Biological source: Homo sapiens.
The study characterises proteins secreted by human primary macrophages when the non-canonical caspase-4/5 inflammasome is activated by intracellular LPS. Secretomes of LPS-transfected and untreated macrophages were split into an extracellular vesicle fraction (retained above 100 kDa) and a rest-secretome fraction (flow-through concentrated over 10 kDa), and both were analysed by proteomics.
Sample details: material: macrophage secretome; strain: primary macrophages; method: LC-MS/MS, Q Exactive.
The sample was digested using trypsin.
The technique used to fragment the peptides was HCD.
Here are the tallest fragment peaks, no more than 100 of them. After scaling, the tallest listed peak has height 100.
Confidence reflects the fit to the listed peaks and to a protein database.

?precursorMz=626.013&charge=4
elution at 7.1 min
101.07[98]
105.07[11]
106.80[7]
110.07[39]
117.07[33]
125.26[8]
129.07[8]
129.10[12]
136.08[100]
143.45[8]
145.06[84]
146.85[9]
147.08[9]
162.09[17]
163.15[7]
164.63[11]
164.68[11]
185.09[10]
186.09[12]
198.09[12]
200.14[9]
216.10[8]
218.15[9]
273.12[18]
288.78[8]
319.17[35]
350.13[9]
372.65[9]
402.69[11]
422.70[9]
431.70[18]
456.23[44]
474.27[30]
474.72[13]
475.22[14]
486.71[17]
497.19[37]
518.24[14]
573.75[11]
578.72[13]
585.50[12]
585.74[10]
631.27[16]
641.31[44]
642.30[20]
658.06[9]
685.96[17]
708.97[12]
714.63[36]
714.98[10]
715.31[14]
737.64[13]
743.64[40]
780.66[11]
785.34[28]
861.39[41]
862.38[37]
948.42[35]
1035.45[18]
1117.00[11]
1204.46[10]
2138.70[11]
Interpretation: SGQSSYGQHSSGSSQ(deam)SSGYGQHGSR
Confidence in the match: 0.80
Not ruled out: SGQSSYGQ(deam)HSSGSSQSSGYGQHGSR (0.10); SGQSSYGQHSSGSSQSSGYGQHGSR selected as M+1 (0.05)
Fragment assignments (top candidate): 136.08 immonium Y; 101.07 immonium Q; 145.06 b2; 641.31 y6; 456.23 y4; 861.39 y8; 743.64 y22+++; 110.07 immonium H; 714.63 y21+++; 948.42 y9; 319.17 y3; 117.07 a2; 785.34 y16++; 273.12 b3; 1035.45 y10; 631.27 y19+++; 475.22 y9++ iso1; 518.24 y10++; 474.72 y9++; 186.09 GQ internal; 198.09 QS-H2O internal; 402.69 y7++; 573.75 y11-H2O++; 216.10 QS internal